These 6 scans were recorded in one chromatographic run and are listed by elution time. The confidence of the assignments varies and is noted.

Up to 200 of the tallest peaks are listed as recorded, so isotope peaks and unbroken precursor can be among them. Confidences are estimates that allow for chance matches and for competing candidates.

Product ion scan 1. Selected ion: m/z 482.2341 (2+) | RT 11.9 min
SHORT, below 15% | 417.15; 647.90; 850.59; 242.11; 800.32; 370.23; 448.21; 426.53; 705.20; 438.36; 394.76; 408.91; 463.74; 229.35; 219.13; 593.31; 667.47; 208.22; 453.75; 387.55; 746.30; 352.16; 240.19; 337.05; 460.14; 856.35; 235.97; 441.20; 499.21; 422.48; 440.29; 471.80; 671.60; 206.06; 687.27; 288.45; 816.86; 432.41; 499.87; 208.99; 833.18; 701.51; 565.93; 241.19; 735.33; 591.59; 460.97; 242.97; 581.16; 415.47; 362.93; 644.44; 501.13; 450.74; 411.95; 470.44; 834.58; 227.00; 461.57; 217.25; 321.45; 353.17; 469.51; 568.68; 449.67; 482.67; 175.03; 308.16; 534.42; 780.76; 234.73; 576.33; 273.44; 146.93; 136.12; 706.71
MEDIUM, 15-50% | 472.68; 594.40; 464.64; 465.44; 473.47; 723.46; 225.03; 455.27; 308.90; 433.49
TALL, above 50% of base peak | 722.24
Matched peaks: 594.40 [y5], 722.24 [y6 +Q], 850.59 [y7 +Q], 242.11 [b2 +IQ], 370.23 [b3 +Q], 499.21 [b4 +E], 448.21 [y4-NH3], 225.03 [b2-NH3], 800.32 [b7-NH3]
Best candidate: IQQESGC[+71.0371]K, probability 90%
Protein: Far upstream element-binding protein 1 (FUBP1, Q96AE4)
Species: Homo sapiens

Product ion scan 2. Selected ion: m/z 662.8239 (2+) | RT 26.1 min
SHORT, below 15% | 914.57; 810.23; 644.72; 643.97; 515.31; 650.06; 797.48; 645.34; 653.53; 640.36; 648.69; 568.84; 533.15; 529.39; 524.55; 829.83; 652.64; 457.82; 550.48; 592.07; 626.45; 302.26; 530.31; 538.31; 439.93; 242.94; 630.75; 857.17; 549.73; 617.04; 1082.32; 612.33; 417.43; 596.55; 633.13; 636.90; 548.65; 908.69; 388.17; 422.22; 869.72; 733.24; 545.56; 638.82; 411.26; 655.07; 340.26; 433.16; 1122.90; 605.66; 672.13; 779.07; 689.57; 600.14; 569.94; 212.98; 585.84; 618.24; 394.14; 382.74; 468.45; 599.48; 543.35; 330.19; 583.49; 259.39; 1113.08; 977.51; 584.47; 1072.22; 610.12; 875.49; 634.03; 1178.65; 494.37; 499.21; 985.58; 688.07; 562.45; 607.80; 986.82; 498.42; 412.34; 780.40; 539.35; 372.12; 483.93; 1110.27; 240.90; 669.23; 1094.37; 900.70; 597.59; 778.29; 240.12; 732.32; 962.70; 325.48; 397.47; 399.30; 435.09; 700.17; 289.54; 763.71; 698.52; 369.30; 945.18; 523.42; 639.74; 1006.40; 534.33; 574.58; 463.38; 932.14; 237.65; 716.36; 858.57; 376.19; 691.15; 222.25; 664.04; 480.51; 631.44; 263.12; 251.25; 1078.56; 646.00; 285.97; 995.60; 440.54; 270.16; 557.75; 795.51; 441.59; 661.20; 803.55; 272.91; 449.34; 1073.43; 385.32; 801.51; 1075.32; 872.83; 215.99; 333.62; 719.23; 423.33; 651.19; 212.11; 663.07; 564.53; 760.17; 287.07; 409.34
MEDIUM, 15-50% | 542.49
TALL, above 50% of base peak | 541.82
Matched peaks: 515.31 [y5], 914.57 [y9], 457.82 [y9++], 541.82 [y11++ +PA], 810.23 [b8]
Best candidate: LEPAGPAC[+71.0371]PEGGR, probability 90%
Protein: Conserved oligomeric Golgi complex subunit 8 (COG8, Q96MW5)
Species: Homo sapiens

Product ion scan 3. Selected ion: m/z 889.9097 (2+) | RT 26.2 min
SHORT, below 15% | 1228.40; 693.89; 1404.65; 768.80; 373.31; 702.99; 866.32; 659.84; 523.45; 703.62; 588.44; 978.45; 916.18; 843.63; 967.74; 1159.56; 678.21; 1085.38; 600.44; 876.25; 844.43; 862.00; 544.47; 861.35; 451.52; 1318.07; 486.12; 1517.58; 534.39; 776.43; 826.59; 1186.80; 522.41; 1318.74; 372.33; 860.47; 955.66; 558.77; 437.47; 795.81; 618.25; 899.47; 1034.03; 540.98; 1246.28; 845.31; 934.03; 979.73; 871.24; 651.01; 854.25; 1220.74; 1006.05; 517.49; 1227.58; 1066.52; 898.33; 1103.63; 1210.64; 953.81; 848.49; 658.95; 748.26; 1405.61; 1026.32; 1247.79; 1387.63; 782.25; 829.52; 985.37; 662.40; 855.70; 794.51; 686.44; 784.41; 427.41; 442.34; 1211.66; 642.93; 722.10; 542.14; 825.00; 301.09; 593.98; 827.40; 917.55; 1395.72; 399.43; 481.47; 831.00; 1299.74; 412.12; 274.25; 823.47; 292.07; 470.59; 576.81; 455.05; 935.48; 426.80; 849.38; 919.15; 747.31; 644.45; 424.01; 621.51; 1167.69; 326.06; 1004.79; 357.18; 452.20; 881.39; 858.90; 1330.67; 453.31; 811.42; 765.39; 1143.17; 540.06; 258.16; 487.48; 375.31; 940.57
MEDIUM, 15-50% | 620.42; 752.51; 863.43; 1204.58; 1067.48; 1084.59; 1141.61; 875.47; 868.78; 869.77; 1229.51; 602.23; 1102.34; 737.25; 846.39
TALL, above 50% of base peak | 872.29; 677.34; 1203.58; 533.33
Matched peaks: 533.33 [y4], 620.42 [y5 +S], 677.34 [y6 +G], 776.43 [y7 +V], 863.43 [y8 +S], 978.45 [y9 +D], 1203.58 [y11 +PQ], 1404.65 [y13 +SN], 702.99 [y13++], 752.51 [y14++ +V], 375.31 [b4], 1159.56 [b12], 846.39 [y8-NH3], 1387.63 [y13-NH3], 693.89 [y13-H2O++], 258.16 [b3-H2O], 357.18 [b4-H2O], 784.41 [b8-NH3], 898.33 [b9-H2O], 899.47 [b9-NH3], 985.37 [b10-H2O], 1084.59 [b11-H2O], 1141.61 [b12-H2O], 1229.51 [b13-NH3], 602.23 [y11++ or y5-H2O], 534.39 [y4 M+1], 621.51 [y5 M+1], 678.21 [y6 M+1], 1204.58 [y11 M+1], 1405.61 [y13 M+1]
Best candidate: TSSVSNPQDSVGSPC[+71.0371]SR, probability 90%
Protein: Paxillin (PXN, P49023)
Species: Homo sapiens

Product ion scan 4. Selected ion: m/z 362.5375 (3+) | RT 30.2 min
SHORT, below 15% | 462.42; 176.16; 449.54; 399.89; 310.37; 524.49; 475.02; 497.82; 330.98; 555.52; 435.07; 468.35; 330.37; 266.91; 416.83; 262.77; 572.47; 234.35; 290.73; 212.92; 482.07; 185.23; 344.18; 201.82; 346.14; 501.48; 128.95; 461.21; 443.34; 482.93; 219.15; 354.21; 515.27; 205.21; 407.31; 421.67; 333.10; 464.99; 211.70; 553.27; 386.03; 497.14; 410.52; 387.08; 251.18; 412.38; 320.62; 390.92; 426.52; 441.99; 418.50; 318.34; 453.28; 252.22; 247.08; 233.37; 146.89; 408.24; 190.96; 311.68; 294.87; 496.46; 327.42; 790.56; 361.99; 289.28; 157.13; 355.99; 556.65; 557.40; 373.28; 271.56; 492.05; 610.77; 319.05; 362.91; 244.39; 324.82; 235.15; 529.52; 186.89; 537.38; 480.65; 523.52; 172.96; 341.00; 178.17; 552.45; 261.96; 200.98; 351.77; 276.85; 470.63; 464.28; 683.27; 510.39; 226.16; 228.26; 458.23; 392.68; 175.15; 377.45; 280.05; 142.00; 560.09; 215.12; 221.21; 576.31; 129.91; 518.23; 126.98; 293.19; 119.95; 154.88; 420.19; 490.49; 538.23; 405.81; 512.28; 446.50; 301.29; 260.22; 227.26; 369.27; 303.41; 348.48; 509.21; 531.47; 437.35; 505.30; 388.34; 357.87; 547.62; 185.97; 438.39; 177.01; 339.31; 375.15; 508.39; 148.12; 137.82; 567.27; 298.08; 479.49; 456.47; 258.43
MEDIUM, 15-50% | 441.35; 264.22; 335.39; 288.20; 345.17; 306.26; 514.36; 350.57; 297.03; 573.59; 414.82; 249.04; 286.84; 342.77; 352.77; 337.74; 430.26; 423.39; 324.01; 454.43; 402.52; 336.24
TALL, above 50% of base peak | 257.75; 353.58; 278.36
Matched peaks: 402.52 [y4], 572.47 [y6 +GL], 301.29 [b2 +WN], 514.36 [b4 +NV], 342.77 [b6++ +GL], 257.75 [b4++ or y5++], 515.27 [b4 M+1]
Best candidate: WNNVGLLGGR, probability 35%

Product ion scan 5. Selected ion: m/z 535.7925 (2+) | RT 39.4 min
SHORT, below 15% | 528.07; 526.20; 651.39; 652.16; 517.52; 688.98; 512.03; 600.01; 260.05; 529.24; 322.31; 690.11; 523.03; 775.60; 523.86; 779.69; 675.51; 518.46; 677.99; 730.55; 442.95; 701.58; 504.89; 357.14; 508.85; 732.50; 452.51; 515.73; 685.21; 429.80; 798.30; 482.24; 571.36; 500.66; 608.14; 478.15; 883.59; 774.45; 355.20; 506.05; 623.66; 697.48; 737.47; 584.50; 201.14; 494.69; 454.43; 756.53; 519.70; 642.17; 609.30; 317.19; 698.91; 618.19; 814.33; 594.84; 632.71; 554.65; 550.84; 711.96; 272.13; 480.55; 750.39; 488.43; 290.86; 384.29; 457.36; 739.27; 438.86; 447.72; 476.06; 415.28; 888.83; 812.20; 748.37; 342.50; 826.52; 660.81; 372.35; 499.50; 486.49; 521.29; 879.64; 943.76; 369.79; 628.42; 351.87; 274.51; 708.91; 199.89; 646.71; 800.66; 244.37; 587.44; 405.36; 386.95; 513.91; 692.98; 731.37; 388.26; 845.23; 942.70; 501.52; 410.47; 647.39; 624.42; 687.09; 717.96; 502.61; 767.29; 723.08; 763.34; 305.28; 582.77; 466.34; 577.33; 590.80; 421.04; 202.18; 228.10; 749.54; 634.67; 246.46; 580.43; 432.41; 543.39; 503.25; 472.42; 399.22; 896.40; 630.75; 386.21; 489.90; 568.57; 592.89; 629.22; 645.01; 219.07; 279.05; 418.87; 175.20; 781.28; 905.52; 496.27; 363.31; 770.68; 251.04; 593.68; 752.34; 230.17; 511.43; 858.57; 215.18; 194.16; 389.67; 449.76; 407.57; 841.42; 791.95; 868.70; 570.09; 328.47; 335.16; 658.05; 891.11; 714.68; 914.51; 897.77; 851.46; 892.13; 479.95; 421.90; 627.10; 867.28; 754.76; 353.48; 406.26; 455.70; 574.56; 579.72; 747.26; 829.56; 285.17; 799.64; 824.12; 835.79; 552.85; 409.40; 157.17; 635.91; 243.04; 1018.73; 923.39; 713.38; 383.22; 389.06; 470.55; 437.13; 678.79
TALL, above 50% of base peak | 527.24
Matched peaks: 526.20 [b4-H2O]
Best candidate: RRGC[+71.0371]APSPR, probability 25%; LSPSGTGPTPR selected as M+1, probability 5%
The evidence is split between these peptides.

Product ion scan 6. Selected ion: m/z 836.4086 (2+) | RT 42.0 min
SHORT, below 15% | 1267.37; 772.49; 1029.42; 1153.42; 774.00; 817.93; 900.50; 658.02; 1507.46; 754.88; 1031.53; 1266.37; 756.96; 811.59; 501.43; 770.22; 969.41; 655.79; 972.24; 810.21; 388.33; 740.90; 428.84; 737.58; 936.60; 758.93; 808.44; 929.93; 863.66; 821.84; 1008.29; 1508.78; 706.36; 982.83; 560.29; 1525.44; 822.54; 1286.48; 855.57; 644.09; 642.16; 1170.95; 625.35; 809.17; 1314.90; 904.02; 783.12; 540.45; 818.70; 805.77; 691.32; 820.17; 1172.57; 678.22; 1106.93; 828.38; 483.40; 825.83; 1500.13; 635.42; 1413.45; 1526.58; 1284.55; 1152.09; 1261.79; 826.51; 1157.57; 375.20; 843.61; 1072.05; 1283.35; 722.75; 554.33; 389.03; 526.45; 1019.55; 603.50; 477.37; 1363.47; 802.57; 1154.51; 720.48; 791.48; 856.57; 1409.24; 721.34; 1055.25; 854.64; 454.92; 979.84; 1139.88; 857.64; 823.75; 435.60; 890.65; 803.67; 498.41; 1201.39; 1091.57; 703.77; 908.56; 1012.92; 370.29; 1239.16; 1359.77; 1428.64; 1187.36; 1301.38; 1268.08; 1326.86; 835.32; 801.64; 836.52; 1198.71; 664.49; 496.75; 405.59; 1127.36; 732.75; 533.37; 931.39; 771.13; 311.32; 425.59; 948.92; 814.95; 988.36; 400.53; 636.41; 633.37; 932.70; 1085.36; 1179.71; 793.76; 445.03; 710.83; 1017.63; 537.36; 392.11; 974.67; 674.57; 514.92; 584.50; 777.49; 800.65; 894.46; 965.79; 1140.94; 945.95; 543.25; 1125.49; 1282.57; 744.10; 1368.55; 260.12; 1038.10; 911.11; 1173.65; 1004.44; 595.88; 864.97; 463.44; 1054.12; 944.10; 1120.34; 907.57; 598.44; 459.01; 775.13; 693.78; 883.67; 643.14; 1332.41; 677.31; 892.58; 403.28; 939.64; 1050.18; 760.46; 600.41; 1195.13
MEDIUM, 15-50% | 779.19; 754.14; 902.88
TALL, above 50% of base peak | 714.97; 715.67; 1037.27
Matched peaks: 388.33 [y3 +QIK], 501.43 [y4 +I], 715.67 [y6 +DV], 1029.42 [y9 +EQG], 714.97 [y12++ +PC[+71.0371]Q], 1284.55 [b11], 370.29 [y3-H2O], 483.40 [y4-H2O], 625.35 [b5-H2O], 754.14 [b6-H2O], 1153.42 [b10-H2O], 1508.78 [b13-NH3], 772.49 [y7 or b6], 900.50 [y8 or b7]
Best candidate: ENPC[+71.0371]QEQGDVIQIK, probability 80%; ENPC[+71.0371]QEGQDVIQIK, probability 10%
The order of two neighbouring residues is in doubt.

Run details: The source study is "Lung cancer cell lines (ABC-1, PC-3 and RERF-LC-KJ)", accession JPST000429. Sample from Homo sapiens. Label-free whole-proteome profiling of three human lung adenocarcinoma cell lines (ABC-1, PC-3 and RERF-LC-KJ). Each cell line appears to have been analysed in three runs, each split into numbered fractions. Recorded for this sample: strain: ABC-1; material: cells; health: lung adenocarcinoma. Peptides were produced with trypsin as the protease. Fragmentation by CID; spectra measured on LTQ Orbitrap. The fragment scans are low resolution (about ±0.5 m/z).